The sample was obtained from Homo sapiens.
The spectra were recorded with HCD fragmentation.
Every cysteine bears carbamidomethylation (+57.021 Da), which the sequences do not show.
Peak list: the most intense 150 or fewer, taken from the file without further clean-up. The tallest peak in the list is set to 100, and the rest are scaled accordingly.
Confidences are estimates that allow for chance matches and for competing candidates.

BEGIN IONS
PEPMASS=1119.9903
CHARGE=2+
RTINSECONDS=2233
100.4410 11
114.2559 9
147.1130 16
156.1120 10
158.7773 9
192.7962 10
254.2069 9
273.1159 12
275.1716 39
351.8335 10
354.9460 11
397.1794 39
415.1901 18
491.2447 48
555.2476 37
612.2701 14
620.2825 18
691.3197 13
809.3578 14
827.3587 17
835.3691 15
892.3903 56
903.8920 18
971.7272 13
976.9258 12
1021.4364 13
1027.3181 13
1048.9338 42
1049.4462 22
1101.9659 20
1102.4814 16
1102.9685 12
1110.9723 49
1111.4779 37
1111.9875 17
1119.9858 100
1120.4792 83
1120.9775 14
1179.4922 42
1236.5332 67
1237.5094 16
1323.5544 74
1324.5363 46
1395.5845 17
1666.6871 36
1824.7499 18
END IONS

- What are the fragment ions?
  147.1130 [y1 +K] | 275.1716 [y3 +GA] | 491.2447 [y5 +SE] | 620.2825 [y6 +E] | 691.3197 [y7 +A] | 835.3691 [y9 +GS] | 892.3903 [y10 +G] | 1021.4364 [y11 +E] | 1179.4922 [y13 +GT] | 1236.5332 [y14 +G] | 1323.5544 [y15 +S] | 1666.6871 [y20] | 1824.7499 [y22 +GT] | 976.9258 [y24++ +GA] | 1048.9338 [y26++ +GS] | 415.1901 [b6] | 903.8920 [y22-H2O++] | 397.1794 [b6-H2O] | 555.2476 [b8-H2O] | 612.2701 [b9-H2O] | 827.3587 [b12-H2O] | 1110.9723 [precursor-H2O++] | 1119.9858 [precursor++] | 273.1159 [int(AGSG)] | 1111.4779 [precursor-H2O++ iso1] | 1111.9875 [precursor-H2O++ iso2] | 1120.4792 [precursor++ iso1] | 1120.9775 [precursor++ iso2]

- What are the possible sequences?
  AAGSGAGTGGGTASGGTEGGSAESEGAK
Assignment confidence: 99%
Alternatives: none close

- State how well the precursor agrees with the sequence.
  A theoretical m/z of 1119.9889 puts the error at +1.3 ppm.

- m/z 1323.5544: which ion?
  The peak at m/z 1323.5544 is the ion y15, which here means the last 15 residues (SGGTEGGSAESEGAK), charge 1+.